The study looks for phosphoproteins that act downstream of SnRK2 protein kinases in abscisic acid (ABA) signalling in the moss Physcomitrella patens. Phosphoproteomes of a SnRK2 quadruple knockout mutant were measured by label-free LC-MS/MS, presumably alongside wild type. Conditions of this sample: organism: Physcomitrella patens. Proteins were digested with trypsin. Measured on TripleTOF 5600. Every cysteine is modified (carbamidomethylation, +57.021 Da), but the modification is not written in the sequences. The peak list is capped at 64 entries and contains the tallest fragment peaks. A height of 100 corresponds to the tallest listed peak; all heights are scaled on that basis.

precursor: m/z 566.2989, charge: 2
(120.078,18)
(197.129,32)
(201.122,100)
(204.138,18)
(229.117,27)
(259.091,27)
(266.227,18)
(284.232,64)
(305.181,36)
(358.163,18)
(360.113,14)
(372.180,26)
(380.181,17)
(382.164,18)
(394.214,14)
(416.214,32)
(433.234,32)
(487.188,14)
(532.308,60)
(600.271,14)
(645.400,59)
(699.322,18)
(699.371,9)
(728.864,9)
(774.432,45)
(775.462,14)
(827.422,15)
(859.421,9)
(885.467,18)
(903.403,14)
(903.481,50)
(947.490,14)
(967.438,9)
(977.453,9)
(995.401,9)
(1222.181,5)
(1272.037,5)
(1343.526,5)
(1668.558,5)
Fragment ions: 204.138 is y2 +GK; 305.181 is y3 +T; 433.234 is y4 +Q; 532.308 is y5 +V; 645.400 is y6 +I; 774.432 is y7 +E; 903.481 is y8 +E; 229.117 is b2 +DI; 358.163 is b3 +E; 827.422 is b7; 416.214 is y4-NH3; 885.467 is y8-H2O; 201.122 is a2; 259.091 is internal-EE; 372.180 is internal-IEE
Proposed peptide: DIEEIVQTGK, very strong
Modified residues: none
Molecular formula: C48H82N12O19
Calculated monoisotopic mass: 1130.5819 Da
Intensity explained: 61%
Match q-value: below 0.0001
Measured neutral mass: 1130.583 Da